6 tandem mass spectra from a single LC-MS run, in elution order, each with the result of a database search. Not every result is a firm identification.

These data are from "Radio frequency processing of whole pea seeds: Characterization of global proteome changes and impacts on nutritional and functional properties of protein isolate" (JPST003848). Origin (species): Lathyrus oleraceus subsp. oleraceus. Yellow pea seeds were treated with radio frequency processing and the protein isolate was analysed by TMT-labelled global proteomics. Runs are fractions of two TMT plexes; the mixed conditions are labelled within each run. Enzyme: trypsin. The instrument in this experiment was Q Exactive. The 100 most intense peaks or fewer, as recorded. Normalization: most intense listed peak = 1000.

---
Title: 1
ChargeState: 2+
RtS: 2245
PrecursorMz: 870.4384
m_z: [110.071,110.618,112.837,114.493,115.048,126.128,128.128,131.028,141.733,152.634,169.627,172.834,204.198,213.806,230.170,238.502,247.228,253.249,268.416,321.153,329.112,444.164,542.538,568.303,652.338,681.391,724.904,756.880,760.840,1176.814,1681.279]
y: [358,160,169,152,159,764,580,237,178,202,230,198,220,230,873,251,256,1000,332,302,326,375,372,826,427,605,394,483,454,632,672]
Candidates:
* [+229.1629]-HSNIPAHVSPC[+45.9877]FR (tentative, 60%)
Peak identities: 568.303 b3; 681.391 b4; 110.071 imm H; 230.170 cleaved tag; 126.128 reporter ion; 128.128 reporter ion

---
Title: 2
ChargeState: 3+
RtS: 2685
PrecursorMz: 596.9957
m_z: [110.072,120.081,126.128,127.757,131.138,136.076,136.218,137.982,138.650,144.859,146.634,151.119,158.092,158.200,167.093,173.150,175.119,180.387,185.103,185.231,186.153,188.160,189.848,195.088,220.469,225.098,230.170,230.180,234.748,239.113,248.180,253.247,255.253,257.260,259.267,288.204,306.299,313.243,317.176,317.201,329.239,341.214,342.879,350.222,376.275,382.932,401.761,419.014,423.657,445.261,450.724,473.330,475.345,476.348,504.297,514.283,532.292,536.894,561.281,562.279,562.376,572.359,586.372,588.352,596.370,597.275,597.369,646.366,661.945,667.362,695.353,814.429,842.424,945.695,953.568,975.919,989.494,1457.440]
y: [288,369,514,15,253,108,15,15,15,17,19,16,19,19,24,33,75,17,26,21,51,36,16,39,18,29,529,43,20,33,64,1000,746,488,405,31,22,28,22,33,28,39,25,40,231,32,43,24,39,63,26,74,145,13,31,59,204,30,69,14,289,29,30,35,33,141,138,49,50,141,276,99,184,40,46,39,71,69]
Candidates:
* (tmt)-SQSYFFTHSVK(tmt) (firm, 99%)
Peak identities: 376.275 y1; 475.345 y2; 562.376 y3; 350.222 y4²⁺; 317.201 b1; 445.261 b2; 532.292 b3; 695.353 b4; 842.424 b5; 989.494 b6; 341.214 y4-H2O²⁺; 514.283 b3-H2O; 504.297 a3; 667.362 a4; 814.429 a5; 110.072 imm H; 120.081 imm F; 136.076 imm Y; 230.170 cleaved tag; 126.128 reporter ion; 131.138 reporter ion; 476.348 y2+i

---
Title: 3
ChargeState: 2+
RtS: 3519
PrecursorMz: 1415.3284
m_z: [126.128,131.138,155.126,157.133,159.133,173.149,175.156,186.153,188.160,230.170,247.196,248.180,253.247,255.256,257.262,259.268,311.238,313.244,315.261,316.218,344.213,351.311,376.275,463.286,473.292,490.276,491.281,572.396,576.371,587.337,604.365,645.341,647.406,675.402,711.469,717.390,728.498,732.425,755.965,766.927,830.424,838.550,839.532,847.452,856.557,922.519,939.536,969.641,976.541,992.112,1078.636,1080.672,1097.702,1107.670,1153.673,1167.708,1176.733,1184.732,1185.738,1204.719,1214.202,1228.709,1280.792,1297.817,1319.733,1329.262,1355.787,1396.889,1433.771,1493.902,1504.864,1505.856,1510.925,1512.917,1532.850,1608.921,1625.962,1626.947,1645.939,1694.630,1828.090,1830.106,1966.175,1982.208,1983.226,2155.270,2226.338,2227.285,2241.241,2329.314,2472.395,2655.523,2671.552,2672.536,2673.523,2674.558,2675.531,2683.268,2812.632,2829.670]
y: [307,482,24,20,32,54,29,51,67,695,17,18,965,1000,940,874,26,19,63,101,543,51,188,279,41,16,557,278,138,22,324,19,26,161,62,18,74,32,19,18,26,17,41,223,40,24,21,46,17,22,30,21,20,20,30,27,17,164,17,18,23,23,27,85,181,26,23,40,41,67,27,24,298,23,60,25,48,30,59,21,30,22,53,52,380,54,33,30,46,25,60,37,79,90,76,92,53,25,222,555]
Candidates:
* (tmt)-NFLAGDK(tmt)DNVISQIQRPVK(tmt) (firm, 99%)
Peak identities: 376.275 y1; 572.396 y3; 728.498 y4; 856.557 y5; 969.641 y6; 1097.702 y7; 1184.732 y8; 1297.817 y9; 1396.889 y10; 1510.925 y11; 755.965 y11²⁺; 1625.962 y12; 1983.226 y13; 992.112 y13²⁺; 2155.270 y15; 344.213 b1; 491.281 b2; 604.365 b3; 675.402 b4; 732.425 b5; 847.452 b6; 1204.719 b7; 1319.733 b8; 1433.771 b9; 717.390 b9²⁺; 1532.850 b10; 766.927 b10²⁺; 1645.939 b11; 711.469 y4-NH3; 839.532 y5-NH3; 1080.672 y7-NH3; 1167.708 y8-NH3; 1280.792 y9-NH3; 1493.902 y11-NH3; 1608.921 y12-NH3; 1966.175 y13-NH3; 587.337 b3-NH3; 830.424 b6-NH3; 2241.241 b16-NH3; 316.218 a1; 463.286 a2; 576.371 a3; 647.406 a4; 2829.670 prec; 473.292 DK(tmt) internal; 645.341 GDK(tmt)D internal; 230.170 cleaved tag; 126.128 reporter ion; 131.138 reporter ion; 1185.738 y8+i

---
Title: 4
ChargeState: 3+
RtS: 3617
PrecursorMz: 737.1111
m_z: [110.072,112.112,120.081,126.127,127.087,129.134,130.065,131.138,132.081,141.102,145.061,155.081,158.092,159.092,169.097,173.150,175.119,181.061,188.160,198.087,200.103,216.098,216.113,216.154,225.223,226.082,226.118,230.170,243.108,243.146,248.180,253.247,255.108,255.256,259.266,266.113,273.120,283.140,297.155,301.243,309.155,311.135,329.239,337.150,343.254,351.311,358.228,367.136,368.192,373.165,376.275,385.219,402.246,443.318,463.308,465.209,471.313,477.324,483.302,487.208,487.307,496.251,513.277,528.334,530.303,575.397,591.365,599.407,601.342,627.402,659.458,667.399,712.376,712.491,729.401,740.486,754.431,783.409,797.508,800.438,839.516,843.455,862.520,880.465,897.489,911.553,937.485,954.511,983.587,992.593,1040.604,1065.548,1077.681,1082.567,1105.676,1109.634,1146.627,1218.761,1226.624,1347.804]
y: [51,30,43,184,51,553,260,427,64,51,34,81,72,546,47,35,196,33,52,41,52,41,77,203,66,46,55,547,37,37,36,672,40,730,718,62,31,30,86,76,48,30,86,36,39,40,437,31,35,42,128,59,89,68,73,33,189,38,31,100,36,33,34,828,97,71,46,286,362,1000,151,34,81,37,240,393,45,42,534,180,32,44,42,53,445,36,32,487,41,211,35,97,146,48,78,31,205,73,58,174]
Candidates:
* (tmt)-GFSK(tmt)NILEASLNTK(tmt) (good, 90%)
Peak identities: 376.275 y1; 477.324 y2; 591.365 y3; 862.520 y6; 992.593 b5; 1105.676 b6; 1218.761 b7; 1347.804 b8; 1077.681 a6; 120.081 imm F; 230.170 cleaved tag; 126.127 reporter ion; 129.134 reporter ion; 131.138 reporter ion
Probably mixed in: (tmt)-QIGVIGWGSQGPAQAQNLR/3 at m/z 737.08, with 175.119 y1; 402.246 y3; 471.313 b2; 528.334 b3; 530.303 y4; 601.342 y5; 627.402 b4; 729.401 y6; 740.486 b5; 797.508 b6; 800.438 y7; 897.489 y8; 954.511 y9; 983.587 b7; 1040.604 b8; 1082.567 y10; 1226.624 y12

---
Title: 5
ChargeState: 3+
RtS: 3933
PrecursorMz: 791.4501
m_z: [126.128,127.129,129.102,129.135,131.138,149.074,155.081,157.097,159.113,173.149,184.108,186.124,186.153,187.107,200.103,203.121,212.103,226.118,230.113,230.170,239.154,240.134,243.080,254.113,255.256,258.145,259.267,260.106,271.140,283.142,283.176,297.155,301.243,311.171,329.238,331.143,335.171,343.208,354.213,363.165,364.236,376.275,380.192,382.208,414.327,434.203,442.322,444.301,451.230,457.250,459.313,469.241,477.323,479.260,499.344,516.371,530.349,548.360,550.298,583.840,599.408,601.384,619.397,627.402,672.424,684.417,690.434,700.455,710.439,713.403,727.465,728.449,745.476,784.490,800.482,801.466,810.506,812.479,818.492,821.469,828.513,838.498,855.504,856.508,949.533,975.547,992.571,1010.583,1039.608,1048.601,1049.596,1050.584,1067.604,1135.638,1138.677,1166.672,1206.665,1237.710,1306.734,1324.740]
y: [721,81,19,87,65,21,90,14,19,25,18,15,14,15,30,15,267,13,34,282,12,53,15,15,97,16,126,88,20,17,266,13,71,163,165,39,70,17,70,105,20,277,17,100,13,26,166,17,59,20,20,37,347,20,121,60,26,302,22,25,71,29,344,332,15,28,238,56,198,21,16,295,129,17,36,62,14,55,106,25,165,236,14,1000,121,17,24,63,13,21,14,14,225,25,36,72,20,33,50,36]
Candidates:
* (tmt)-VLGQTQPGGVASVMQAAATK(tmt) (firm, 99%)
Peak identities: 376.275 y1; 477.323 y2; 548.360 y3; 619.397 y4; 690.434 y5; 818.492 y6; 949.533 y7; 1048.601 y8; 1135.638 y9; 1206.665 y10; 329.238 b1; 442.322 b2; 499.344 b3; 627.402 b4; 728.449 b5; 856.508 b6; 1010.583 b8; 1067.604 b9; 1166.672 b10; 1237.710 b11; 1324.740 b12; 459.313 y2-H2O; 530.349 y3-H2O; 601.384 y4-H2O; 672.424 y5-H2O; 800.482 y6-H2O; 801.466 y6-NH3; 710.439 b5-H2O; 838.498 b6-H2O; 992.571 b8-H2O; 1050.584 b9-NH3; 1306.734 b12-H2O; 301.243 a1; 414.327 a2; 599.408 a4; 700.455 a5; 828.513 a6; 1039.608 a9; 1138.677 a10; 129.102 GV-CO internal; 155.081 PG internal; 157.097 GV internal; 159.113 SV-CO internal; 187.107 SV internal; 200.103 QA internal; 212.103 PGG internal; 226.118 QP internal; 230.113 QT internal; 240.134 VAS-H2O internal; 258.145 VAS internal; 260.106 MQ internal; 271.140 QAA internal; 283.142 QPG internal; 311.171 PGGV internal; 331.143 MQA internal; 382.208 PGGVA internal; 469.241 PGGVAS internal; 230.170 cleaved tag; 126.128 reporter ion; 127.129 reporter ion; 129.135 reporter ion; 131.138 reporter ion; 1049.596 y8+i

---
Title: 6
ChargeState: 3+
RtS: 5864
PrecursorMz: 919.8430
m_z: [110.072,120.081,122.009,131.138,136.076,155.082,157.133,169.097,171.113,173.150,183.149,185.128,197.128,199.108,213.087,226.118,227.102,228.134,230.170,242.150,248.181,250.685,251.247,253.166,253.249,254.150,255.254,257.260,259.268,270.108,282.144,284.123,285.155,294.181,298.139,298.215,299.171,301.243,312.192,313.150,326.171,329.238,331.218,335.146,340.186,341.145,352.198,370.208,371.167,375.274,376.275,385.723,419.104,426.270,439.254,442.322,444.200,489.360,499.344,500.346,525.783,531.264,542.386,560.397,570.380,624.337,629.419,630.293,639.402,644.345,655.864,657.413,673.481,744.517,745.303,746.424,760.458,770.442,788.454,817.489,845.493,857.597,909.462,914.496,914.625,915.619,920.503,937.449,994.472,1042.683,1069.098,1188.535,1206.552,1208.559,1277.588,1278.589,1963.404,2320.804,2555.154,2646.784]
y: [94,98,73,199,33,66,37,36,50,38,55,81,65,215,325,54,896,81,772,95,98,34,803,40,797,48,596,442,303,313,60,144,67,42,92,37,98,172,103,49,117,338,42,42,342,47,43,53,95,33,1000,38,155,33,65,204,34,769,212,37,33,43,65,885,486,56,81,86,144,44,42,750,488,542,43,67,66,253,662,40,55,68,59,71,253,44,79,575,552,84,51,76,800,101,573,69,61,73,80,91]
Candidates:
* [+229.1629]-VLGASMC[+45.9877]GPDAPEIVQGIAIAIK[+229.1629] (good, 90%)
Peak identities: 376.275 y1; 489.360 y2; 560.397 y3; 673.481 y4; 744.517 y5; 857.597 y6; 914.625 y7; 1042.683 y8; 329.238 b1; 442.322 b2; 499.344 b3; 570.380 b4; 657.413 b5; 788.454 b6; 937.449 b7; 994.472 b8; 1206.552 b10; 1277.588 b11; 542.386 y3-H2O; 639.402 b5-H2O; 770.442 b6-H2O; 1188.535 b10-H2O; 301.243 a1; 629.419 a5; 760.458 a6; 909.462 a7; 155.082 GP internal; 157.133 IA-CO internal; 169.097 AP internal; 171.113 LG internal; 185.128 IA internal; 199.108 PE-CO internal; 213.087 PD internal; 227.102 PE internal; 228.134 VQ internal; 242.150 LGA internal; 270.108 GPD internal; 284.123 PDA internal; 285.155 VQG internal; 298.139 APE internal; 298.215 IAI internal; 299.171 QGI internal; 340.186 PEI internal; 341.145 GPDA internal; 370.208 QGIA internal; 419.104 C[+45.9877]GPD internal; 439.254 PEIV internal; 624.337 PEIVQG internal; 230.170 cleaved tag; 131.138 reporter ion; 500.346 b3+i; 1278.589 b11+i